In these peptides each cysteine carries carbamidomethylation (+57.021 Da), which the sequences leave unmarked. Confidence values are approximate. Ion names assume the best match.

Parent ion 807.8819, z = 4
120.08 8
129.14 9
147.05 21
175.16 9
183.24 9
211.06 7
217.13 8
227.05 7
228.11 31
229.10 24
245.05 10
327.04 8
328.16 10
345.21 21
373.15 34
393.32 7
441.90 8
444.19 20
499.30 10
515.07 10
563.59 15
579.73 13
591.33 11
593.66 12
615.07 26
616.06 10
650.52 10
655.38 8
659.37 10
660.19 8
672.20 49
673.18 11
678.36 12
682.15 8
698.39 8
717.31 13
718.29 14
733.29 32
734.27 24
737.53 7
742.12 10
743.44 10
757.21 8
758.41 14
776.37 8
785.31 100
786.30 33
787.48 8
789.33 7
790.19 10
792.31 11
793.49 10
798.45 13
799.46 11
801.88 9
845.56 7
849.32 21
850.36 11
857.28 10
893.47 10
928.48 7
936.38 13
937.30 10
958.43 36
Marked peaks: 175.16 -> y_1 +R, 345.21 -> y_3 +GL, 444.19 -> y_4 +V, 591.33 -> y_5 +F, 678.36 -> y_6 +S, 792.31 -> y_7 +N, 849.32 -> y_8 +G, 936.38 -> y_9 +S, 672.20 -> b_6, 785.31 -> b_7 +I, 393.32 -> b_7^2, 441.90 -> b_8^2 +P, 650.52 -> b_12^2, 327.04 -> y_3-18, 227.05 -> b_2-17, 893.47 -> b_18-18^2, 757.21 -> a_7, 120.08 -> imm(F), 673.18 -> b_6 isotope, 786.30 -> b_7 isotope, 850.36 -> y_8 isotope, 937.30 -> y_9 isotope
Match: RSDSPEIPFQAATGSSDGLDSSSSGNSFVGLR (99%)
Error: +0.6 ppm
Matched intensity: 41%
Bond coverage: 12 of 31
Precursor neutral mass: 3227.498 Da

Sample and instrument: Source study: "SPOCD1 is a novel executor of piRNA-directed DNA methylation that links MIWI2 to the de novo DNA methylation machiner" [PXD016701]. Taxon: Mus musculus. The study asks how the piRNA-guided protein MIWI2 directs de novo DNA methylation of young transposable elements in male foetal germ cells. Anti-HA affinity purifications from foetal testes of mice carrying HA-tagged SPOCD1 were compared with the same purification from wild-type testes to find SPOCD1-associated proteins, with lysates treated with benzonase. Sample details: material: foetal testis; time: embryonic day 16.5; genotype: Spocd1 HA-tagged (Spocd1HA/+); treatment: benzonase; extract: anti-HA immunoprecipitation. Digestion was done with trypsin. The measurements used Orbitrap Fusion Lumos as the mass spectrometer and HCD for fragmentation. Fragments were measured at unit resolution, so match them within 0.5 m/z.